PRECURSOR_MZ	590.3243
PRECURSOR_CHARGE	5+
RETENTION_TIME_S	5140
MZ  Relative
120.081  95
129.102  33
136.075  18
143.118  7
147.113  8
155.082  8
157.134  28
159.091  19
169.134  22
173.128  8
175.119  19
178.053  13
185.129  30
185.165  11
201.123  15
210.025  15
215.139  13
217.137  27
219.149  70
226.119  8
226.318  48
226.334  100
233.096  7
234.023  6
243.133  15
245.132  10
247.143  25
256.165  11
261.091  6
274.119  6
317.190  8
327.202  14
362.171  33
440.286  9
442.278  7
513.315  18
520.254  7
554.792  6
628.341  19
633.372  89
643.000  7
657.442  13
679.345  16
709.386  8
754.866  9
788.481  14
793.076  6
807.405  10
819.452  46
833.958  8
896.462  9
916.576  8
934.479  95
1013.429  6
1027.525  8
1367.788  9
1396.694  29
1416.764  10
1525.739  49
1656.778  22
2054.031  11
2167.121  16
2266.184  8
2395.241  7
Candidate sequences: {"IAIAALEVLEEEHLAENADKMGAILRK": "strong, 90%"}
Mods: none | Chemical formula: C129H219N35O41S | Precursor mass error: +0.1 ppm | Matched intensity: 16% | From protein: Ornithine aminotransferase, mitochondrial (Oat, P04182) | Residues: 332-358
Peak annotations:
y1-H2O	129.102
y1	147.113
a2	157.134
b2	185.129
b5	440.286
y6	657.442
y7	788.481
y15++	833.958
y8	916.576
y18++	1027.525
y13	1416.764
y18	2054.031
y19	2167.121
y20	2266.184
y21	2395.241
Looks chimeric with: FVDWPTFLR (2+, m/z 590.81): y1 175.119, b2 247.143, b3 362.171, y5 633.372, y6 819.452, y7 934.479

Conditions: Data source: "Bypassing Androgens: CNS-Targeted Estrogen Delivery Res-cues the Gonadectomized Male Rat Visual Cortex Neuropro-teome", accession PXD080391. The origin of the sample is Rattus norvegicus. Experimental condition: strain: Brown Norway; material: visual cortex. The enzyme used for digestion was trypsin. Instrument: Orbitrap Exploris 480.